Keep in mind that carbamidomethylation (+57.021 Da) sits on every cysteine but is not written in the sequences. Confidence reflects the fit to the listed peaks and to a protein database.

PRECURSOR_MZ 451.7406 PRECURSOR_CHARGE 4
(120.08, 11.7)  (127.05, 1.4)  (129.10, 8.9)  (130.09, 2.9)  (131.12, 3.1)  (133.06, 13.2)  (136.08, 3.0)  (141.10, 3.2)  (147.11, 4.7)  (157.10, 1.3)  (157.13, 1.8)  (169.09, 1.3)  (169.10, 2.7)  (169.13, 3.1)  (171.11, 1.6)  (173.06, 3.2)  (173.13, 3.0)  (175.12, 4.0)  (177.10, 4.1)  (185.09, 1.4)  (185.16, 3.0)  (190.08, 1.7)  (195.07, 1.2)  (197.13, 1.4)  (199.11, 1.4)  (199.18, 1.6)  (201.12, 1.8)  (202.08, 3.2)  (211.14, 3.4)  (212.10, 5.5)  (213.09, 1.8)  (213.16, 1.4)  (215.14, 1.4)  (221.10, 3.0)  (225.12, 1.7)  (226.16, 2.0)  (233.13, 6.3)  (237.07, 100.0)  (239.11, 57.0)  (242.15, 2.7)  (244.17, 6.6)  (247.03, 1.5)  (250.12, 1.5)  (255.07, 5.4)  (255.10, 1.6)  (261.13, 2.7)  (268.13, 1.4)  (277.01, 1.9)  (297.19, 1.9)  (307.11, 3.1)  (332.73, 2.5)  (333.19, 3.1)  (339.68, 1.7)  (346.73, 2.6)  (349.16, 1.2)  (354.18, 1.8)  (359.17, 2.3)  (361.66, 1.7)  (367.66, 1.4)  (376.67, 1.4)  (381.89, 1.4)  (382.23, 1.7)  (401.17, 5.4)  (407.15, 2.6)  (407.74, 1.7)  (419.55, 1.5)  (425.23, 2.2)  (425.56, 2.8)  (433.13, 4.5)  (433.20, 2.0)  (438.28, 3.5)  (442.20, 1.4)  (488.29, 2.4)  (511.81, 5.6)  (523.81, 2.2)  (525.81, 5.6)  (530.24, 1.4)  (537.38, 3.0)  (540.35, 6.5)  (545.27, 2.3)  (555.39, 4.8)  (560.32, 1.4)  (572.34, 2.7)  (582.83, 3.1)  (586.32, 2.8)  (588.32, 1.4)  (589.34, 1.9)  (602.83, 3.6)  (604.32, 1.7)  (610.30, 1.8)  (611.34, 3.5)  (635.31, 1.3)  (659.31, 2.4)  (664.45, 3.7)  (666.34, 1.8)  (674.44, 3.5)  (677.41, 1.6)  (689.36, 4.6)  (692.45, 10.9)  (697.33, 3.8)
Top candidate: M(+15.99)IPTSDPAANLHPAKPK, probability 0.90
PTMs: oxidation on M1; Molecular formula: C79H130N22O24S; Calculated mass: 1802.9349 Da; Explained intensity: 12%; Bonds covered: 8 of 16; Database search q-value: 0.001; Taxon: Homo sapiens; Precursor neutral mass: 1802.933 Da; Peptide ends: one end was not made by the enzyme; Stretches of unproven order: M1-I2, P3-D6, A9-L11, P13-K15
Peak labels: y1-H2O 129.10, y1-NH3 130.09, y1 147.11, b2-CH4SO 197.13, y2-H2O 226.16, a2 233.13, y2 244.17, b2 261.13, y11^3 381.89, y11^3 iso1 382.23, y9^2 488.29, y10^2 523.81, y5 540.35, y11^2 572.34, y6 677.41

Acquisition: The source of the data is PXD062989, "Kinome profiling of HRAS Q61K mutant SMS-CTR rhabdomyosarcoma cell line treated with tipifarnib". The biological source of the sample is Homo sapiens. Study of adaptive kinome responses to the farnesyltransferase inhibitor tipifarnib in an HRAS Q61K mutant fusion-negative rhabdomyosarcoma cell line. Cells were exposed to 100 nM tipifarnib for 24 or 48 hours, and active kinases were captured by multiplexed kinase inhibitor beads for LC-MS profiling. The sample was digested using trypsin. The fragmentation method was HCD, and the measurements were made on Q Exactive HF.